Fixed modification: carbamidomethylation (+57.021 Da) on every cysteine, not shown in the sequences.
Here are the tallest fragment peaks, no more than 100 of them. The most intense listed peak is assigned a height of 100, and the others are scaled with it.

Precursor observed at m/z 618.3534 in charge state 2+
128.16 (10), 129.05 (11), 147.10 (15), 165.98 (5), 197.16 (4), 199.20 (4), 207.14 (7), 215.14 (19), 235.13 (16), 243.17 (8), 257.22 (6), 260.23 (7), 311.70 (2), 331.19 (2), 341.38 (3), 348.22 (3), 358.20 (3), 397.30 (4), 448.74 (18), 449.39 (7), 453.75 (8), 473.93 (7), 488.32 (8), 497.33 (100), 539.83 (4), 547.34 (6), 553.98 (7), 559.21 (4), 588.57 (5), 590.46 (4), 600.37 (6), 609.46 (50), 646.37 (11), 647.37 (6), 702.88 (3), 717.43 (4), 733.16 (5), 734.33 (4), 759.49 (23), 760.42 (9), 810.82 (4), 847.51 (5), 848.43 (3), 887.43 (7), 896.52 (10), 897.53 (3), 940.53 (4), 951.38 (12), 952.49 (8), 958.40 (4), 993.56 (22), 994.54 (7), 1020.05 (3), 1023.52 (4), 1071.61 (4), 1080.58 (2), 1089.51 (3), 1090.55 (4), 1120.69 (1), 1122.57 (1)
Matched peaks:
147.10,y1 +K
260.23,y2 +L
331.19,y3 +A
547.34,y5 +ES
646.37,y6 +V
759.49,y7 +L
896.52,y8 +H
448.74,y8²⁺
993.56,y9 +P
497.33,y9²⁺
553.98,y10²⁺ +L
243.17,b2 +EL
590.46,b5 +PHL
1089.51,b10
129.05,y1-H2O
887.43,b8-H2O
958.40,b9-H2O
1071.61,b10-H2O
215.14,a2
609.46,parent-H2O²⁺
647.37,y6 iso1
760.42,y7 iso1
897.53,y8 iso1
994.54,y9 iso1
Shortlist:
* ELPHLVESALK - 99%
Modifications: none; Elemental formula: C56H94N14O17; Bonds covered: 9 of 10; Taxon: Danio rerio; Precursor neutral mass: 1234.692 Da; Stretches of unproven order: E7-S8

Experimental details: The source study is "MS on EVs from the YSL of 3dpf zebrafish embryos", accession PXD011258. The analysed material came from Danio rerio. The sample: material: extracellular vesicles. Enzyme used for proteolysis: trypsin. Recorded with HCD fragmentation (instrument: LTQ Orbitrap). Fragment m/z values are accurate only to about 0.5.